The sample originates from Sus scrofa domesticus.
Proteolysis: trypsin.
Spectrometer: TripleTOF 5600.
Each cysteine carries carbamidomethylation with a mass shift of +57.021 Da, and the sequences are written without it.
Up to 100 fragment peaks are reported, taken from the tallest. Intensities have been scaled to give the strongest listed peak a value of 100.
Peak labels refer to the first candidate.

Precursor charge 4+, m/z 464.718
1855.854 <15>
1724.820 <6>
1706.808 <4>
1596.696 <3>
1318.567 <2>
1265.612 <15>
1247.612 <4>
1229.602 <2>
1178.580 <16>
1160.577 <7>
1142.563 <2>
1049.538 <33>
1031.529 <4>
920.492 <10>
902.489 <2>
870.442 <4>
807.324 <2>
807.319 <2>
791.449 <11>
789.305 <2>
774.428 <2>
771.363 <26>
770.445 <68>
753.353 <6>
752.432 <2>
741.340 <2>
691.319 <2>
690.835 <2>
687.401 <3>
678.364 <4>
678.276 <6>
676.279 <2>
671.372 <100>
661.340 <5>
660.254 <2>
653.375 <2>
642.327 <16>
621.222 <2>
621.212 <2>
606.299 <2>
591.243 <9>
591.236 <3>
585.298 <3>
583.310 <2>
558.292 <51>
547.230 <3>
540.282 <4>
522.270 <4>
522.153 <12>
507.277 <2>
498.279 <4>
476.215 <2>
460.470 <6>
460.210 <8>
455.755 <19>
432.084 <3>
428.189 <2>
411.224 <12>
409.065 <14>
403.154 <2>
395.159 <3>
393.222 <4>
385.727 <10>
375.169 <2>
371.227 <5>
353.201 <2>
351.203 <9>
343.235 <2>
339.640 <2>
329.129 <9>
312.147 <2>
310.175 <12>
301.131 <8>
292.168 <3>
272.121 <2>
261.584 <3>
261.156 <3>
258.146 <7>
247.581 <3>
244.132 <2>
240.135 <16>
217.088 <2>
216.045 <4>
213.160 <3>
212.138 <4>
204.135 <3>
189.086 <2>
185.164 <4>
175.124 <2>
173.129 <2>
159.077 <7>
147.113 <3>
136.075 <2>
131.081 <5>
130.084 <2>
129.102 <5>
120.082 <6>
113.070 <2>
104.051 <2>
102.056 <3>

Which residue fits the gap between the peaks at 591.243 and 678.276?
gap=87.033; residue=serine (S); residue mass=87.032

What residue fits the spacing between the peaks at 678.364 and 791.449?
The step is 113.085; leucine or isoleucine (L/I) has residue mass 113.084 and matches it.

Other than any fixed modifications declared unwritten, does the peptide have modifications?
No, there is none to report.

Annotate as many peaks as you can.
393.222 y_3 +AFR, 522.270 y_4 +E, 678.364 y_5 +R, 791.449 y_6 +I, 920.492 y_7 +E, 1049.538 y_8 +E, 1178.580 y_9 +E, 1265.612 y_10 +S, 690.835 y_11++ +D, 741.340 y_12++ +T, 1596.696 y_13 +D, 1724.820 y_14 +K, 375.169 b_3 +MKD, 476.215 b_4 +T, 591.243 b_5 +D, 678.276 b_6 +S, 339.640 b_6++, 807.319 b_7 +E, 661.340 y_5-NH3, 774.428 y_6-NH3, 902.489 y_7-H2O, 1031.529 y_8-H2O, 1160.577 y_9-H2O, 1247.612 y_10-H2O, 1706.808 y_14-H2O, 660.254 b_6-H2O, 789.305 b_7-H2O, 395.159 b_7-H2O++, 460.210 parent-H2O++++, 460.470 parent-NH3++++, 1855.854 parent, 102.056 imm(E), 104.051 imm(M), 120.082 imm(F)

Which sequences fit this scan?
MKDTDSEEEIREAFR - high, 99%

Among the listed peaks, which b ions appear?
b3, b4, b5, b6 and b7.

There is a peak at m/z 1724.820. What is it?
m/z 1724.820 is labelled y_14, which refers to the last 14 residues (KDTDSEEEIREAFR), charge 1+.

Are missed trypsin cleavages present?
Cleavage was missed after K2 and R11, for a total of 2.